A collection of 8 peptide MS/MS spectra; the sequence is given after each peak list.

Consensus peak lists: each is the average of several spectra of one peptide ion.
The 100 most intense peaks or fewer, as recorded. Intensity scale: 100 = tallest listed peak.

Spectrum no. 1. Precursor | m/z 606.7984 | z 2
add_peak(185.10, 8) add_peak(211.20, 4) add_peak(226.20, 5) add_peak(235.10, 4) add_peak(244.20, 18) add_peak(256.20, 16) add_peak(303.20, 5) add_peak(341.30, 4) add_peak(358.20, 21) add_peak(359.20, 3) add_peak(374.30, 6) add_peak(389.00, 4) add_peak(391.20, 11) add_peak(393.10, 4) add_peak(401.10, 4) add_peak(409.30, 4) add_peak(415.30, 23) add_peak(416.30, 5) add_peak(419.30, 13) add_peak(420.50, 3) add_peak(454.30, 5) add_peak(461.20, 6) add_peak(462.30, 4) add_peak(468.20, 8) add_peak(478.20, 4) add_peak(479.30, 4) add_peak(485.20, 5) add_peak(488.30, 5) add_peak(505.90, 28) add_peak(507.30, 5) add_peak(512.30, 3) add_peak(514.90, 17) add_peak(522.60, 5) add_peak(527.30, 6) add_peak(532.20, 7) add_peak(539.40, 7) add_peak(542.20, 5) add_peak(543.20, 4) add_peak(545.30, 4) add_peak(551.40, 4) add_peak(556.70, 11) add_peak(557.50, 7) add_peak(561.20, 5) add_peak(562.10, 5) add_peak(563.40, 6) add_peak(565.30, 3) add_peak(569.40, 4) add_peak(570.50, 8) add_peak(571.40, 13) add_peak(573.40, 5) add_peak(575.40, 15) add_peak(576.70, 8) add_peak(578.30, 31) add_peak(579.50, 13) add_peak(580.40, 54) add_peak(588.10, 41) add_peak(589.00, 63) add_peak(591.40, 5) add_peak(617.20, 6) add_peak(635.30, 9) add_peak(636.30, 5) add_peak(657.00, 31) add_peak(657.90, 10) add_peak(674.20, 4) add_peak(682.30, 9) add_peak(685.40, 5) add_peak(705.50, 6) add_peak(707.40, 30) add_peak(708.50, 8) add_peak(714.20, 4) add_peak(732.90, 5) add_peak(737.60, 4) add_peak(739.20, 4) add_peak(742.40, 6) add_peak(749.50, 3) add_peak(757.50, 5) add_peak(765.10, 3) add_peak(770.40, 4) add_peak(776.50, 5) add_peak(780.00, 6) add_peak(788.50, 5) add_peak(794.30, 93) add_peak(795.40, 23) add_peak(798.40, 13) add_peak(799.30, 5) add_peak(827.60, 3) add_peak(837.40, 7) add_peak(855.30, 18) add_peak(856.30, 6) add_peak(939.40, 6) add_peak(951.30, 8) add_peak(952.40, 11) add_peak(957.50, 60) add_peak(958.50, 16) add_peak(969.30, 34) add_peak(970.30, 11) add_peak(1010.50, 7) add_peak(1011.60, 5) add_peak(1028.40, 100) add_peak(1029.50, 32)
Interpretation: AIAYSEYGNPK
Probability: 99%
Could also be: none
Modifications: none
Theoretical neutral mass: 1211.5823 Da
Protein: Enoyl-[acyl-carrier-protein] reductase, mitochondrial (etr1, Q10488)
Matched peaks: 185.10 is b2, 226.20 is y2-H2O, 244.20 is y2, 256.20 is b3, 358.20 is y3, 359.20 is y3 iso1, 391.20 is a4, 415.30 is y4, 416.30 is y4 iso1, 419.30 is b4, 488.30 is b5-H2O, 514.90 is y9 2+, 571.40 is y10 2+, 578.30 is y5, 635.30 is b6, 636.30 is b6 iso1, 707.40 is y6, 708.50 is y6 iso1, 794.30 is y7, 795.40 is y7 iso1, 798.40 is b7, 799.30 is b7 iso1, 837.40 is b8-H2O, 855.30 is b8, 856.30 is b8 iso1, 939.40 is y8-H2O, 952.40 is b9-NH3, 957.50 is y8, 958.50 is y8 iso1, 969.30 is b9, 970.30 is b9 iso1, 1010.50 is y9-H2O, 1028.40 is y9, 1029.50 is y9 iso1

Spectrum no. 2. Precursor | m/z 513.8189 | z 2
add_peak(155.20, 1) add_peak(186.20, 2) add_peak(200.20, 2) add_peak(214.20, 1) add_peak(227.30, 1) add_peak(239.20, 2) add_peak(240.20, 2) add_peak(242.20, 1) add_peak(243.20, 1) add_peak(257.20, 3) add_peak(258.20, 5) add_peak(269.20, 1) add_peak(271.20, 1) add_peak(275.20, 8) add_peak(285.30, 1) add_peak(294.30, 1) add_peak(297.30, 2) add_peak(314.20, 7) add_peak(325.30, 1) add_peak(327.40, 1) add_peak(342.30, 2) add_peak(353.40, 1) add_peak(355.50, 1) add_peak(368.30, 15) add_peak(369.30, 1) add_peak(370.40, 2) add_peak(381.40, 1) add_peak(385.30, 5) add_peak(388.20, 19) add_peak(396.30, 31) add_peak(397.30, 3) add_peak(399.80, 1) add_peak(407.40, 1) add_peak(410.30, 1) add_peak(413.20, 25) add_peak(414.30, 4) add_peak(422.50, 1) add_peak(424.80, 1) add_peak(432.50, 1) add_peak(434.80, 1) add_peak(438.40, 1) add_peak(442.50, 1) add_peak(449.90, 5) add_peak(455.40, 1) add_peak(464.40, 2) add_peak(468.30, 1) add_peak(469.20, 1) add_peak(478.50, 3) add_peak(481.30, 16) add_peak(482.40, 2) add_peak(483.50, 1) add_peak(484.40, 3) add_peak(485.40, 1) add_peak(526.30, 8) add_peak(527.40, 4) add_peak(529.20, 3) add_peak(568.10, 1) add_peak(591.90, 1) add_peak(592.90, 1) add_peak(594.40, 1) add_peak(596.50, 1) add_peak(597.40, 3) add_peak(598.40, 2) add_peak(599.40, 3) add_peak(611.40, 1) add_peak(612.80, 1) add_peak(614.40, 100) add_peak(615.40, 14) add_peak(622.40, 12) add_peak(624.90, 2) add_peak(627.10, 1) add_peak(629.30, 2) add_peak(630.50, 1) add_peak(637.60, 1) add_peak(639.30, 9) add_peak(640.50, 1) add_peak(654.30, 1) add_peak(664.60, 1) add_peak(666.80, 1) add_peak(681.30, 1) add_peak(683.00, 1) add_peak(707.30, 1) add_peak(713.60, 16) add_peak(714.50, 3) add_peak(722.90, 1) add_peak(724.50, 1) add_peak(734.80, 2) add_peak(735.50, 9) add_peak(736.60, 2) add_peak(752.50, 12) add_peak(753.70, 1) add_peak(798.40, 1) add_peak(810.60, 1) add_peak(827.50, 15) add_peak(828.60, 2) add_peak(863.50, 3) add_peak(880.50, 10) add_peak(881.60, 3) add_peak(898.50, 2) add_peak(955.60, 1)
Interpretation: AGANVILIQK
Probability: 99%
Could also be: none
Modifications: none
Theoretical neutral mass: 1025.6233 Da
Protein: T-complex protein 1 subunit delta (cct4, P50999)
Matched peaks: 257.20 is y2-H2O, 258.20 is y2-NH3, 275.20 is y2, 314.20 is b4, 385.30 is a5, 388.20 is y3, 413.20 is b5, 449.90 is y8 2+, 478.50 is y9 2+, 526.30 is b6, 527.40 is b6 iso1, 597.40 is y5-NH3, 614.40 is y5, 615.40 is y5 iso1, 622.40 is b7-NH3, 639.30 is b7, 713.60 is y6, 714.50 is y6 iso1, 735.50 is b8-NH3, 736.60 is b8-NH3 iso1, 752.50 is b8, 827.50 is y7, 828.60 is y7 iso1, 863.50 is b9-NH3, 880.50 is b9, 898.50 is y8

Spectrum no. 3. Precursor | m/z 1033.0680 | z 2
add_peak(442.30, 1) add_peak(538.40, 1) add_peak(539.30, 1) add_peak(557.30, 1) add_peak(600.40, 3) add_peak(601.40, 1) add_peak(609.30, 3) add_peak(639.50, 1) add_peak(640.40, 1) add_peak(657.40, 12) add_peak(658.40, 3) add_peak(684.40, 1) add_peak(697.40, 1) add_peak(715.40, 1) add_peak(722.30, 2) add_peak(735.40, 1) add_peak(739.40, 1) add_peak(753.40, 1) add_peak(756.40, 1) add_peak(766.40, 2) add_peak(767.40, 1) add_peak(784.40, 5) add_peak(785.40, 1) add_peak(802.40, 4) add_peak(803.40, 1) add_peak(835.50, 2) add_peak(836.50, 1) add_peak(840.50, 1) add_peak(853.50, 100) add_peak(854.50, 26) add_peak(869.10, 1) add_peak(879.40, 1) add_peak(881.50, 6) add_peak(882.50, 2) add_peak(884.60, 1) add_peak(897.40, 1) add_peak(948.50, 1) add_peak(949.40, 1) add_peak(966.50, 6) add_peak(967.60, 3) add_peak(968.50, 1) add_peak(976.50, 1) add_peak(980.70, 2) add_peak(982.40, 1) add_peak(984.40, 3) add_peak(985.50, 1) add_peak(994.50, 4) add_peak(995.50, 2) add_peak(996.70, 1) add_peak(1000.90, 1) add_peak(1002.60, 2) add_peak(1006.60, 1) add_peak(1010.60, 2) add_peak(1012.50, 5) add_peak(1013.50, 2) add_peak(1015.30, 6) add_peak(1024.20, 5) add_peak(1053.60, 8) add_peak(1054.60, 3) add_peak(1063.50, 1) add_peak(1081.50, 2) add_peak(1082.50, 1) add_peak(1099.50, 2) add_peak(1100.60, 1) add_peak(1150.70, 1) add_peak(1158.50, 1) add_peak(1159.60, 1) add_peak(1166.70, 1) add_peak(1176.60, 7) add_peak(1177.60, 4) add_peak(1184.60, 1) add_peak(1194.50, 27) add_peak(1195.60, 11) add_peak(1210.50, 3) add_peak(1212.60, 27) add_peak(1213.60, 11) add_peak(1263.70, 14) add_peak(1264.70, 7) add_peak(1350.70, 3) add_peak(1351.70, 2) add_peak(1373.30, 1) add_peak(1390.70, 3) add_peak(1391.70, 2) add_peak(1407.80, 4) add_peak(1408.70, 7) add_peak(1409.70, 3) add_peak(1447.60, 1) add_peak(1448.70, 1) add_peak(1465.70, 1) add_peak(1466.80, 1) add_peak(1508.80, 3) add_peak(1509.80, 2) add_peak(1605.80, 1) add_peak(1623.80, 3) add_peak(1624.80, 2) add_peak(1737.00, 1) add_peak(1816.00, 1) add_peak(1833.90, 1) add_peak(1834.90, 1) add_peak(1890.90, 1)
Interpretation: GTAVIDTGSPISIPVGPGTLGR
Probability: 99%
Could also be: none
Modifications: none
Theoretical neutral mass: 2064.1215 Da
Protein: ATP synthase subunit beta, mitochondrial (atp2, P22068)
Matched peaks: 600.40 is y6, 601.40 is y6 iso1, 657.40 is y7, 784.40 is b9-H2O, 785.40 is b9-H2O iso1, 802.40 is b9, 803.40 is b9 iso1, 853.50 is y9, 854.50 is y9 iso1, 881.50 is b10-H2O, 882.50 is b10-H2O iso1, 966.50 is y10, 967.60 is y10 iso1, 994.50 is b11-H2O, 995.50 is b11-H2O iso1, 1012.50 is b11, 1013.50 is b11 iso1, 1024.20 is p-H2O 2+, 1053.60 is y11, 1054.60 is y11 iso1, 1081.50 is b12-H2O, 1082.50 is b12-H2O iso1, 1099.50 is b12, 1100.60 is b12 iso1, 1194.50 is b13-H2O, 1195.60 is b13-H2O iso1, 1212.60 is b13, 1213.60 is b13 iso1, 1263.70 is y13, 1264.70 is y13 iso1, 1350.70 is y14, 1351.70 is y14 iso1, 1407.80 is y15, 1408.70 is b15, 1409.70 is b15 iso1, 1508.80 is y16, 1509.80 is y16 iso1, 1623.80 is y17, 1624.80 is y17 iso1

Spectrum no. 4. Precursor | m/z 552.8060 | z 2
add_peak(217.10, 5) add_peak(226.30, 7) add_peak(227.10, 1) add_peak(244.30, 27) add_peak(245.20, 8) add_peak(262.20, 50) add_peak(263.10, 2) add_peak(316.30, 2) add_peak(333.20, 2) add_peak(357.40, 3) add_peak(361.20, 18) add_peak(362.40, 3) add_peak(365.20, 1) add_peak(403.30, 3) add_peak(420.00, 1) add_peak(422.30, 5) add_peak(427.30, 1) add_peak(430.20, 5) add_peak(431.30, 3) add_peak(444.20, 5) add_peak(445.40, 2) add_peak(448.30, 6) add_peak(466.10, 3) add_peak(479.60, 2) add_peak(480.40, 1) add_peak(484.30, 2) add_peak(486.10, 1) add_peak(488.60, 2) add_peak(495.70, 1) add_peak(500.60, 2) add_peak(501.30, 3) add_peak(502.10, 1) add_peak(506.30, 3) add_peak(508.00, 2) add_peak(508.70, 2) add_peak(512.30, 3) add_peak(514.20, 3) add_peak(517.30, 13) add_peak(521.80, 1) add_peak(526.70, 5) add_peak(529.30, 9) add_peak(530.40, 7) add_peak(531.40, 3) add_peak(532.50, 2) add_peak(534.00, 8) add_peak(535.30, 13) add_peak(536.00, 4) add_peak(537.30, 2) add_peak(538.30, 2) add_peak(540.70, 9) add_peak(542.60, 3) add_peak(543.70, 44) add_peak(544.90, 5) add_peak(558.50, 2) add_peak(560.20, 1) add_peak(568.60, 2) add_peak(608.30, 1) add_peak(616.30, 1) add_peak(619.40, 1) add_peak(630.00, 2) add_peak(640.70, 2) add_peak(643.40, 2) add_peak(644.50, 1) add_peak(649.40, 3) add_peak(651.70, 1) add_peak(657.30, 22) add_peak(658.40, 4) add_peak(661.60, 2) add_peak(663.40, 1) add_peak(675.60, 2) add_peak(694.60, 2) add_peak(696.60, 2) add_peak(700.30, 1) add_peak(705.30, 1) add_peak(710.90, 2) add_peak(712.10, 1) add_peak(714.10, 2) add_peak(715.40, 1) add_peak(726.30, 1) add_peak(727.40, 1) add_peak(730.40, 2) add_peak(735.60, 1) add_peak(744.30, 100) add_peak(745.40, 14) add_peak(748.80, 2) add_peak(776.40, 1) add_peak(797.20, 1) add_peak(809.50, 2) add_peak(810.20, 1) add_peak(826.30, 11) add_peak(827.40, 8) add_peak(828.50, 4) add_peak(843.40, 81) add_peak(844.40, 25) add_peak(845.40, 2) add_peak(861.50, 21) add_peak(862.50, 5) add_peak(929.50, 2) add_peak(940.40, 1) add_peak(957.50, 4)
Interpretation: FNVSVNSIPK
Probability: 99%
Could also be: none
Modifications: none
Theoretical neutral mass: 1103.5975 Da
Protein: CDP-diacylglycerol--serine O-phosphatidyltransferase (pps1, O94584)
Matched peaks: 244.30 is y2, 262.20 is b2, 357.40 is y3, 361.20 is b3, 362.40 is b3 iso1, 430.20 is b4-H2O, 444.20 is y4, 445.40 is y4 iso1, 448.30 is b4, 529.30 is b5-H2O, 543.70 is p-H2O 2+, 558.50 is y5, 657.30 is y6, 658.40 is y6 iso1, 744.30 is y7, 745.40 is y7 iso1, 843.40 is y8, 861.50 is b8, 862.50 is b8 iso1, 957.50 is y9

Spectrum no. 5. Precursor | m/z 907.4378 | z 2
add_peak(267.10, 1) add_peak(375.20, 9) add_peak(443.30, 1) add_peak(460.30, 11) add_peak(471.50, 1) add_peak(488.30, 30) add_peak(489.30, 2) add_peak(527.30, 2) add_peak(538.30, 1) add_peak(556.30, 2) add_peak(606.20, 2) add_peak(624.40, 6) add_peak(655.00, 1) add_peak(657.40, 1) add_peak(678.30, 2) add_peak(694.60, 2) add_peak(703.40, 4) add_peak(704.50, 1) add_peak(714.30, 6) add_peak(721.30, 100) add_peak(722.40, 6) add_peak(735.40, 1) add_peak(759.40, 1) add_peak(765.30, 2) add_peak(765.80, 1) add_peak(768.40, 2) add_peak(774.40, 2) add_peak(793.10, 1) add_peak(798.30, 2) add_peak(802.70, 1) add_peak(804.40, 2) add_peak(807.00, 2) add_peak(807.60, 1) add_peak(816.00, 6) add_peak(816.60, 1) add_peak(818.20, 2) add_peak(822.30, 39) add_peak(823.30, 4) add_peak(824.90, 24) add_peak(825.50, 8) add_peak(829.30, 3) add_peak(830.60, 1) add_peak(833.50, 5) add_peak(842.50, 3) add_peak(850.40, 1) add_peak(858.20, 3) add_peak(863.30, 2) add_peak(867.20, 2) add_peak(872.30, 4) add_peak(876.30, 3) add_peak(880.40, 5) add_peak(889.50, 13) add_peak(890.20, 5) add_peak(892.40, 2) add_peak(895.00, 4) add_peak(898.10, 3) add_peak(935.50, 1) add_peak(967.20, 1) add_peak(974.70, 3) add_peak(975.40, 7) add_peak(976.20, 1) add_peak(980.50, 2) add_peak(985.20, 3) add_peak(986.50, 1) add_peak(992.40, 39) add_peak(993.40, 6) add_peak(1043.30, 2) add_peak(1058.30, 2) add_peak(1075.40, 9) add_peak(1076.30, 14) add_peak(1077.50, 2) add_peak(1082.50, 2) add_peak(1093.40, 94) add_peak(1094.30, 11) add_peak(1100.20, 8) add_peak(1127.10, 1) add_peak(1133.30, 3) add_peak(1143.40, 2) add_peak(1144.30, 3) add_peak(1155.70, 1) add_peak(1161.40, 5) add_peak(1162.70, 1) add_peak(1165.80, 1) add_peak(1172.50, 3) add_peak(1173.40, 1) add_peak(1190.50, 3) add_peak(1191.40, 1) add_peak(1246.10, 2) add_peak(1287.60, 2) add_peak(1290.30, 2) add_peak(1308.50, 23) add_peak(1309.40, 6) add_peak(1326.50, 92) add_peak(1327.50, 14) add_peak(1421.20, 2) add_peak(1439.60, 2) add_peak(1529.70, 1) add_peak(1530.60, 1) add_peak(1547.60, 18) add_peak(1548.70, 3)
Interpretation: IFNIPEDYTPPPYTF
Probability: 99%
Could also be: none
Modifications: none
Theoretical neutral mass: 1812.8611 Da
Protein: Uncharacterized hydrolase C25B8.12c (SPAC25B8.12c, Q9UTA6)
Matched peaks: 375.20 is b3, 460.30 is a4, 488.30 is b4, 489.30 is b4 iso1, 624.40 is y5, 703.40 is y6-H2O, 704.50 is y6-H2O iso1, 714.30 is b6, 721.30 is y6, 722.40 is y6 iso1, 822.30 is y7, 823.30 is y7 iso1, 829.30 is b7, 975.40 is b8-NH3, 992.40 is b8, 993.40 is b8 iso1, 1075.40 is b9-H2O, 1076.30 is b9-NH3, 1077.50 is b9-NH3 iso1, 1093.40 is b9, 1094.30 is b9 iso1, 1172.50 is b10-H2O, 1190.50 is b10, 1191.40 is b10 iso1, 1287.60 is b11, 1308.50 is y11-H2O, 1309.40 is y11-H2O iso1, 1326.50 is y11, 1327.50 is y11 iso1, 1439.60 is y12, 1547.60 is b13, 1548.70 is b13 iso1

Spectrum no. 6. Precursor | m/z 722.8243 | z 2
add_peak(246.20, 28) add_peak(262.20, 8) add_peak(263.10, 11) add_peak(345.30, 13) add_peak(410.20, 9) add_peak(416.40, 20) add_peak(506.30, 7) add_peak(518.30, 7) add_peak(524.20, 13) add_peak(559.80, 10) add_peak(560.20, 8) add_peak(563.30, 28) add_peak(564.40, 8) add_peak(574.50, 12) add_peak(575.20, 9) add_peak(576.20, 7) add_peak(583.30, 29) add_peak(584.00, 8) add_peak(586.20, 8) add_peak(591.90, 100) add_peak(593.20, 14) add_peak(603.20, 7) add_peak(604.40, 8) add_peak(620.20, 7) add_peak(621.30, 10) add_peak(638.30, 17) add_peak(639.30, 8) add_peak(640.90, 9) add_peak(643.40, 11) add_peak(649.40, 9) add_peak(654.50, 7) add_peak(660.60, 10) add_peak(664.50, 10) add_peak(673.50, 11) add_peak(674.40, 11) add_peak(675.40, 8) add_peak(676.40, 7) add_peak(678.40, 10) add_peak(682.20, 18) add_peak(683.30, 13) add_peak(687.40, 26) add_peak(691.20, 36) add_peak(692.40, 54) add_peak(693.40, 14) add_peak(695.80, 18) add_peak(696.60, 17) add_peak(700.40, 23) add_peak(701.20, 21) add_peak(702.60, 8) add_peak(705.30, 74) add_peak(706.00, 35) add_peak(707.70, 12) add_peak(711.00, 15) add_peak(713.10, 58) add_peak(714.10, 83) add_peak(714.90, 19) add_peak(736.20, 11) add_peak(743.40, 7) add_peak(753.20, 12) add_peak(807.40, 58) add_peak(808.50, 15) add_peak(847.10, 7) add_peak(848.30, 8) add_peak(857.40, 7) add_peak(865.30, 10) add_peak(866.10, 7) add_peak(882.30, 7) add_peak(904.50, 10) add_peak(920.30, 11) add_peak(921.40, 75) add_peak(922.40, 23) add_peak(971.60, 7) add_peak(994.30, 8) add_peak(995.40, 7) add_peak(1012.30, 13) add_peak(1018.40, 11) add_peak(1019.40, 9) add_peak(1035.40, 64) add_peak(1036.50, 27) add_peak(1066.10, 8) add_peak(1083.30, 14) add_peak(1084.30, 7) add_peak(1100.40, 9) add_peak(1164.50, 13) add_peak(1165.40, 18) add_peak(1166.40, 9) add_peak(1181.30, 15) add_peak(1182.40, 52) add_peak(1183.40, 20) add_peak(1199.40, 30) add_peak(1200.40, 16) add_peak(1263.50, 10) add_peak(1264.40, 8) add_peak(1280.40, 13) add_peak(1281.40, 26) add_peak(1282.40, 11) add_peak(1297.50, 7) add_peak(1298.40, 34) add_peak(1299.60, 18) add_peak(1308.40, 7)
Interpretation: FDFNNDEM[Oxidation]AVVK
Probability: 99%
Could also be: none
Modifications: oxidation on M8
Theoretical neutral mass: 1443.6340 Da
Protein: Transaldolase (tal1, O42700)
Matched peaks: 246.20 is y2, 263.10 is b2, 345.30 is y3, 410.20 is b3, 416.40 is y4, 506.30 is b4-H2O, 518.30 is y9 2+, 524.20 is b4, 563.30 is y5, 564.40 is y5 iso1, 591.90 is y10 2+, 620.20 is b5-H2O, 621.30 is b5-NH3, 638.30 is b5, 639.30 is b5 iso1, 649.40 is y11 2+, 692.40 is y6, 693.40 is y6 iso1, 714.10 is p-H2O 2+, 736.20 is b6-NH3, 753.20 is b6, 807.40 is y7, 808.50 is y7 iso1, 865.30 is b7-NH3, 882.30 is b7, 921.40 is y8, 922.40 is y8 iso1, 1012.30 is b8-NH3, 1018.40 is y9-NH3, 1019.40 is y9-NH3 iso1, 1035.40 is y9, 1036.50 is y9 iso1, 1083.30 is b9-NH3, 1084.30 is b9-NH3 iso1, 1100.40 is b9, 1164.50 is y10-H2O, 1182.40 is y10, 1183.40 is y10 iso1, 1199.40 is b10, 1200.40 is b10 iso1, 1297.50 is y11, 1298.40 is b11, 1299.60 is b11 iso1

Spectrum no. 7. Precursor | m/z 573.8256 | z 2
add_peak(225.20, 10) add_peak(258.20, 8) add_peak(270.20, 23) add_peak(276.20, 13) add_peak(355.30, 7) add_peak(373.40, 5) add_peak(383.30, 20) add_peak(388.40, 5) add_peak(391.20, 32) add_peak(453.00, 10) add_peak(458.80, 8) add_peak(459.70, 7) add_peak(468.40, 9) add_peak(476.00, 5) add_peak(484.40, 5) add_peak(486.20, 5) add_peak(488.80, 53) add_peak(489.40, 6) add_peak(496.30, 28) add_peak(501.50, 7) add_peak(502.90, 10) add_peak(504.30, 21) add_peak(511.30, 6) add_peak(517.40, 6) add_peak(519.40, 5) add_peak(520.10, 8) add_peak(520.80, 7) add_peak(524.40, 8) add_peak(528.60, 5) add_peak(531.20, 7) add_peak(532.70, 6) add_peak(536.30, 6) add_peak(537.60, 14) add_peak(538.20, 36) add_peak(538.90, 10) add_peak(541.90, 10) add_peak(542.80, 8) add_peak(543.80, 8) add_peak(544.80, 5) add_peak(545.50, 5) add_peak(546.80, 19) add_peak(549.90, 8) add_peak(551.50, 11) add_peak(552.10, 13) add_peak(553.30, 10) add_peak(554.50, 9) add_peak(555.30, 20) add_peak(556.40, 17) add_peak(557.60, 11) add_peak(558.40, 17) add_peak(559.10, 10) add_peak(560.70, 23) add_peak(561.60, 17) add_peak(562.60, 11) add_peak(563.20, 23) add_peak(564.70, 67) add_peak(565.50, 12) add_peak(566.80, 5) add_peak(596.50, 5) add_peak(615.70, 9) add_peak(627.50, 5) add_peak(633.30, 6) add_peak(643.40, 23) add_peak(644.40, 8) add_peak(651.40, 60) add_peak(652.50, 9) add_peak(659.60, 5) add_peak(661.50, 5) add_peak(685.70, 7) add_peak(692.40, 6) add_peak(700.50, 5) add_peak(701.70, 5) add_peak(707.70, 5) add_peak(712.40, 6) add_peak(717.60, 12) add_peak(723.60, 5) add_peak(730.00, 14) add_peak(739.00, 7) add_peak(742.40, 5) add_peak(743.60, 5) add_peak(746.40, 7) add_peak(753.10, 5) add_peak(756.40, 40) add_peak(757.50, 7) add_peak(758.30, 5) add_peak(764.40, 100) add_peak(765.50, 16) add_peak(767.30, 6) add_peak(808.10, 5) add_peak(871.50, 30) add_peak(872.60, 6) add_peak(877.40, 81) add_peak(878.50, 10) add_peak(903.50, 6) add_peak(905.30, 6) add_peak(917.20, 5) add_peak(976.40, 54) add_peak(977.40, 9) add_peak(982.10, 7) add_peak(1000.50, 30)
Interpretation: GIVILM[Oxidation]IDEK
Probability: 99%
Could also be: none
Modifications: oxidation on M6
Theoretical neutral mass: 1145.6366 Da
Protein: ATP-dependent RNA helicase mtr4 (mtr4, O14232)
Matched peaks: 258.20 is y2-H2O, 270.20 is b3, 276.20 is y2, 355.30 is a4, 383.30 is b4, 391.20 is y3, 468.40 is a5, 488.80 is y8 2+, 496.30 is b5, 504.30 is y4, 564.70 is p-H2O 2+, 633.30 is y5-H2O, 643.40 is b6, 644.40 is b6 iso1, 651.40 is y5, 652.50 is y5 iso1, 746.40 is y6-H2O, 756.40 is b7, 757.50 is b7 iso1, 764.40 is y6, 765.50 is y6 iso1, 871.50 is b8, 872.60 is b8 iso1, 877.40 is y7, 878.50 is y7 iso1, 976.40 is y8, 977.40 is y8 iso1, 1000.50 is b9

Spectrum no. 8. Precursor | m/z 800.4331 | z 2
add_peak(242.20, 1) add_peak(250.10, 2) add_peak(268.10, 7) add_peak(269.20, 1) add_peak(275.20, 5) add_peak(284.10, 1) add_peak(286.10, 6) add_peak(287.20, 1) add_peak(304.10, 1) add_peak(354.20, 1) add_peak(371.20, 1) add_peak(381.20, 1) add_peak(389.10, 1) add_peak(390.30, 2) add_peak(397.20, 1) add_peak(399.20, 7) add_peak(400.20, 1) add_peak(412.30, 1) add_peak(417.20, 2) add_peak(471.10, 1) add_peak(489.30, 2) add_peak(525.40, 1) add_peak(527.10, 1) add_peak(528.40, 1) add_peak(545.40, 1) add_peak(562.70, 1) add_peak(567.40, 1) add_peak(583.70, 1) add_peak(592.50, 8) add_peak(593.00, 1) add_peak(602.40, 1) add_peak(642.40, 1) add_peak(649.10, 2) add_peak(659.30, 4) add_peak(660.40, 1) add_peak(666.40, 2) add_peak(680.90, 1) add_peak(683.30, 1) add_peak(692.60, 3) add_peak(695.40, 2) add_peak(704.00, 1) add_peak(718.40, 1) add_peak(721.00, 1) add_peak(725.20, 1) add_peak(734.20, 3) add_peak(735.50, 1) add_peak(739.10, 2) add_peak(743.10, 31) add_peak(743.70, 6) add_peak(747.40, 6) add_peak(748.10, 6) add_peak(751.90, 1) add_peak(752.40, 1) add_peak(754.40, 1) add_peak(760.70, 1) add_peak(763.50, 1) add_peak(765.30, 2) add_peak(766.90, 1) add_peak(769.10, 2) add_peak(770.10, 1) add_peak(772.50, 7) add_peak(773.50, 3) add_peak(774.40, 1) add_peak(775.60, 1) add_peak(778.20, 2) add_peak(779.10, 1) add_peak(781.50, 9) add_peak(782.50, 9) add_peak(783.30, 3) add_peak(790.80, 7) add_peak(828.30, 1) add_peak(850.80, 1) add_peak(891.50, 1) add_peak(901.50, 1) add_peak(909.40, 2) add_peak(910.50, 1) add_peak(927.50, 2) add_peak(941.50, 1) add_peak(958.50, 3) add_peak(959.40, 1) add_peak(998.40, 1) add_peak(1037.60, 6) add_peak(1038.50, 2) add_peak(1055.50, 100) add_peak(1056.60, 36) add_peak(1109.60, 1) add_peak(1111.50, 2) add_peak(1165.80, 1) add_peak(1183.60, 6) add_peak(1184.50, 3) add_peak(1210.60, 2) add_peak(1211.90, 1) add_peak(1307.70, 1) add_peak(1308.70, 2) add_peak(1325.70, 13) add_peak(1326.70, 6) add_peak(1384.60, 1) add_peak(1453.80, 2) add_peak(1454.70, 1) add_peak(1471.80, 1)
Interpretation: DTSLKPGEIGIVDGAK
Probability: 99%
Could also be: none
Modifications: none
Theoretical neutral mass: 1598.8516 Da
Protein: Sulfide:quinone oxidoreductase, mitochondrial (hmt2, O94284)
Matched peaks: 275.20 is y3, 286.10 is b3-H2O, 399.20 is b4-H2O, 400.20 is b4-H2O iso1, 489.30 is y5, 592.50 is y12 2+, 659.30 is y7, 660.40 is y7 iso1, 692.60 is y14 2+, 743.10 is y15 2+, 772.50 is y8, 773.50 is y8 iso1, 958.50 is y10, 959.40 is y10 iso1, 1037.60 is y11-H2O, 1055.50 is y11, 1056.60 is y11 iso1, 1183.60 is y12, 1184.50 is y12 iso1, 1210.60 is b12, 1325.70 is b13, 1326.70 is b13 iso1

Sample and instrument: Derived from Schizosaccharomyces pombe. The method of fragmentation was CID. Fragment masses are of low resolution, good to about 0.5 m/z.